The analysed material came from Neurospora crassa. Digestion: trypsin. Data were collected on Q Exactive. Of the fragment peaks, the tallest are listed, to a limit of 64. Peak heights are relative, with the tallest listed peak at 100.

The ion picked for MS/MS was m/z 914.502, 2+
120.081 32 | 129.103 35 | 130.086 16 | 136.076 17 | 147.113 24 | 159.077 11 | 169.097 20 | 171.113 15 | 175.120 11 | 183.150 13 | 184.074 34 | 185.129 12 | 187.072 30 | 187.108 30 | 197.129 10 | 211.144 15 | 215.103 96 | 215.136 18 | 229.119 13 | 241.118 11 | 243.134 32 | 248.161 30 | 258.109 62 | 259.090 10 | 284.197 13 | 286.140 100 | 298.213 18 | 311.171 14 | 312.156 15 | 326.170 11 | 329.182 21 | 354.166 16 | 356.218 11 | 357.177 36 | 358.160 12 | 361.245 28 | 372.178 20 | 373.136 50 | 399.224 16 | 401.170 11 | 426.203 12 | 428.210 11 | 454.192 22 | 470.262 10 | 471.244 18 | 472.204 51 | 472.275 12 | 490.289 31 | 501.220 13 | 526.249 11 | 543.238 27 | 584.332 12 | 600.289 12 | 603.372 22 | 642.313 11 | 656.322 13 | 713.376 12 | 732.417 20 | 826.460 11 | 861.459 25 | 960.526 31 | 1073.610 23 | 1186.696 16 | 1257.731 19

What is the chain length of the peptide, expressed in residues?
17 residues.

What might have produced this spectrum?
VDAADVALLVEELELTK (confidence 99%)

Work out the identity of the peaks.
ion	m/z
y1	147.113
y2	248.161
y3	361.245
y4	490.289
y5	603.372
y6	732.417
y7	861.459
y8	960.526
y9	1073.610
y10	1186.696
y11	1257.731
b2	215.103
b3	286.140
b4	357.177
b5	472.204
b7	642.313
y1-H2O	129.103
y1-NH3	130.086
y4-H2O	472.275
b5-H2O	454.192
a2	187.108
a4	329.182
DA-CO internal	159.077
VA internal	171.113
AL internal	185.129
DA internal	187.072
VE internal	229.119
EL internal	243.134
DAA internal	258.109
VAL internal	284.197
ALL internal	298.213
EEL-H2O internal	354.166
LEL internal	356.218
VEE internal	358.160
EEL internal	372.178
DAAD internal	373.136
DVAL internal	399.224
LVEE internal	471.244
EELE internal	501.220

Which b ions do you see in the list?
b2, b3, b4, b5 and b7.